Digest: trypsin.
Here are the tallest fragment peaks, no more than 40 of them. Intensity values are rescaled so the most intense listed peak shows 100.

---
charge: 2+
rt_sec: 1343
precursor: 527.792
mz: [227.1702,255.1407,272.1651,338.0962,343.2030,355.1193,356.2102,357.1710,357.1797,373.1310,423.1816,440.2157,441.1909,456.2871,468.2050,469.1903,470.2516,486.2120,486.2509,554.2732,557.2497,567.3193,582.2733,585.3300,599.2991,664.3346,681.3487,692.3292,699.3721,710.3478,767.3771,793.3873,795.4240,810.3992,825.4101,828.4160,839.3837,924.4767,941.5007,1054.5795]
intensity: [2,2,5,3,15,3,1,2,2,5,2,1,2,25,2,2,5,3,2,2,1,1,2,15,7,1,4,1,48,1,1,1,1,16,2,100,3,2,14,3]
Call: LIENEIAPR [0.99]
Modified residues: none | Monoisotopic mass: 1053.5819 Da | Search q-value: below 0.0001
Labelled peaks: {"b2+": 227.1702, "y2-NH3+": 255.1407, "y2+": 272.1651, "y3+": 343.2030, "int ENE-H2O": 355.1193, "b3+": 356.2102, "int IEN": 357.1710, "int ENE": 373.1310, "y4+": 456.2871, "b4+": 470.2516, "int IENE": 486.2120, "y5-H2O+": 567.3193, "b5-NH3+": 582.2733, "y5+": 585.3300, "b5+": 599.2991, "y6-H2O+": 681.3487, "y6+": 699.3721, "y7-H2O+": 810.3992, "y7+": 828.4160, "y8-NH3+": 924.4767, "y8+": 941.5007, "parent+": 1054.5795}